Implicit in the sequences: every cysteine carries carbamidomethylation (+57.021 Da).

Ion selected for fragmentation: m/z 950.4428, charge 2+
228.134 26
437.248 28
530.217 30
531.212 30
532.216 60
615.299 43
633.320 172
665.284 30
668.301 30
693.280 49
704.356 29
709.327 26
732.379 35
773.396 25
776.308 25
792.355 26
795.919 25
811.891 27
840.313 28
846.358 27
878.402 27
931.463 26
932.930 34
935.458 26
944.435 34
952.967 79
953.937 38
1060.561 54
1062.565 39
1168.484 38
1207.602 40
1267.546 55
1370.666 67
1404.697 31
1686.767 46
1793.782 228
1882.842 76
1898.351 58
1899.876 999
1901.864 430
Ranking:
- DVDEAYM(+15.99)NK(+86.04)VELESR - 0.40
Labelled peaks:
* 1899.876 = precursor
* 633.320 = y(5)
* 1370.666 = y(10)
* 1267.546 = b(10)
* 1060.561 = y(8)
* 693.280 = b(6)
* 615.299 = y(5)-H2O
* 1207.602 = y(9)
* 1168.484 = b(9)
* 732.379 = y(6)
* 665.284 = a(6)
* 530.217 = b(5)
* 840.313 = b(7)
* 776.308 = b(7)-CH4SO

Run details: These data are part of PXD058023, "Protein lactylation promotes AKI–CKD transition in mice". Organism of origin: Mus musculus. Conditions of this sample: material: kidney. Peptides were produced with trypsin as the protease. MS instrument: timsTOF Pro. Charge deconvolution was applied to those fragments whose charge was readable.